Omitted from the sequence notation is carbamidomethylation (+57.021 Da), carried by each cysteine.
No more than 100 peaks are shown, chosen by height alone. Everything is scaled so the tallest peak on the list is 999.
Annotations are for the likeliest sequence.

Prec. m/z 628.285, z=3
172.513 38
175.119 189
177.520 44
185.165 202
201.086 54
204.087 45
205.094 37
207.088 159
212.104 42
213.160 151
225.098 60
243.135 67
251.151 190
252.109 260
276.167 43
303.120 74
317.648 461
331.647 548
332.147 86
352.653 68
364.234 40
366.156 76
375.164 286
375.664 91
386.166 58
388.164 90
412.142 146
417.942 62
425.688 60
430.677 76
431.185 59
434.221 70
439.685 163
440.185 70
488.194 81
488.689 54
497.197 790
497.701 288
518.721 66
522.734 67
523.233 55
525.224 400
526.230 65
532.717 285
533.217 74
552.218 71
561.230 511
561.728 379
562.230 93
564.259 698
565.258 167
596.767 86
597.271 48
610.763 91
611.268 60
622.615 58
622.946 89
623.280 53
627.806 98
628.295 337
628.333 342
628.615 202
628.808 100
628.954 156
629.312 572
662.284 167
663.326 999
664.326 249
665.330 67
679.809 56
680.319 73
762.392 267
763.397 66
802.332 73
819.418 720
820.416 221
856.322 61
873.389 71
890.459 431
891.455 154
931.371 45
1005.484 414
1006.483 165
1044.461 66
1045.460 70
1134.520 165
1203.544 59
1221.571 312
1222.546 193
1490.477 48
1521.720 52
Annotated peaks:
ion	m/z
y1	175.119
internal HS-H2O	207.088
internal HS	225.098
internal IH	251.151
b2	252.109
y2	276.167
b5^2+	331.647
b5^2+ isotope	332.147
b6-H2O^2+	366.156
b6^2+	375.164
b6^2+ isotope	375.664
internal NCI	388.164
b3	412.142
b7-H2O^2+	430.677
b7^2+	439.685
b7^2+ isotope	440.185
b8-H2O^2+	488.194
b8^2+	497.197
b8^2+ isotope	497.701
b4	525.224
b4 isotope	526.230
b9^2+	532.717
b9^2+ isotope	533.217
b10-H2O^2+	552.218
b10^2+	561.230
b10^2+ isotope	561.728
b10^2+ 2nd isotope	562.230
y4	564.259
y4 isotope	565.258
b11^2+	610.763
b11^2+ isotope	611.268
precursor-NH3^3+	622.615
precursor-NH3^3+ isotope	622.946
precursor-NH3^3+ 2nd isotope	623.280
b5	662.284
y5	663.326
y5 isotope	664.326
y5 2nd isotope	665.330
y12^2+	679.809
y6	762.392
y6 isotope	763.397
y7	819.418
y7 isotope	820.416
y15^2+	873.389
y8	890.459
y8 isotope	891.455
y9	1005.484
y9 isotope	1006.483
y10	1134.520
y11-H2O	1203.544
y11	1221.571
First choice: HNCIHSEDAGVVCQTR - high
Theoretical neutral mass: 1881.8210 Da
Protein match: SRCR domain-containing protein (NEMVEDRAFT_v1g109213, A7S8Y4)
Measured neutral mass: 1881.833 Da
Residues whose order the peaks leave open: C13-Q14

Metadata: The sample was taken from Nematostella vectensis. Digestion enzyme: trypsin. Setup: Q Exactive, HCD.